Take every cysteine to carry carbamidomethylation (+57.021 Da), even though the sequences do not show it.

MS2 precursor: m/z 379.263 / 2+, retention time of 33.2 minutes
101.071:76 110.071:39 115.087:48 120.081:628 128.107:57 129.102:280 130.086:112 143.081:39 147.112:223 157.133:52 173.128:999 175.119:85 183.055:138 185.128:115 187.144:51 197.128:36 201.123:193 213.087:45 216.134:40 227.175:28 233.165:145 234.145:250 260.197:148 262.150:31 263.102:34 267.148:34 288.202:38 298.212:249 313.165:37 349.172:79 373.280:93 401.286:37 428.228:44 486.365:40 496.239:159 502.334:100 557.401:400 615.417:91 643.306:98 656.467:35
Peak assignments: {"a2": 173.128, "y5": 557.401, "y1-H2O": 129.102, "int(AIL)": 298.212, "y1": 147.112, "b2": 201.123, "y2": 260.197, "int(AI)": 185.128, "y1-NH3": 130.086, "y3": 373.280, "int(AI-CO)": 157.133, "y4": 486.365, "y6": 656.467, "int(IL)": 227.175}
Putative IDs:
#1 TVAILLK - 0.99
PTMs: none | Formula: C36H68N8O9 | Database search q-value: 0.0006 | From protein: Receptor-type tyrosine-protein phosphatase gamma (PTPRG, P23470) | Position in protein: 123-129 | Species: Homo sapiens | Neutral mass: 756.511 Da

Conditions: The sample comes from Homo sapiens. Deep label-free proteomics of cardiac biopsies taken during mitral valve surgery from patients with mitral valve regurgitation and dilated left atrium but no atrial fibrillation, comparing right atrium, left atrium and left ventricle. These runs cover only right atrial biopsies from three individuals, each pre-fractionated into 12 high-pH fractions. The sample: material: right atrium biopsy; clinical group: mitral valve regurgitation; fraction: 3. Digestion: trypsin. MS/MS on Q Exactive, fragmentation by HCD.